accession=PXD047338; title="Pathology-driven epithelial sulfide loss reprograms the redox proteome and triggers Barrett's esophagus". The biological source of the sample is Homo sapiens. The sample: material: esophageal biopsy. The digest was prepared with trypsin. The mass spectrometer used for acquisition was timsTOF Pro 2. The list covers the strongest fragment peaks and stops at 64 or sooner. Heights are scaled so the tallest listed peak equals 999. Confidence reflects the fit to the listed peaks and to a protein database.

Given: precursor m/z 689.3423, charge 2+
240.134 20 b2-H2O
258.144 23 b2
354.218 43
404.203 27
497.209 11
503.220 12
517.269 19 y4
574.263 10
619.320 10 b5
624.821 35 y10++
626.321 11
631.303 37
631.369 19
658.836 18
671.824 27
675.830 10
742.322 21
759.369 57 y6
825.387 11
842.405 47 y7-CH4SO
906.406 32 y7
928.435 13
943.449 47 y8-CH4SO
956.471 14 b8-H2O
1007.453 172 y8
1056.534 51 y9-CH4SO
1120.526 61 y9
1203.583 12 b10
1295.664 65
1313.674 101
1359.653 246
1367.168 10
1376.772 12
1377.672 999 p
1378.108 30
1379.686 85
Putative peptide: EKLTM(+15.99)QNLNDR
Certainty: toss-up
Other candidates: EKITM(+15.99)QNLNDR (toss-up)
The sequence fits with Ile and with Leu.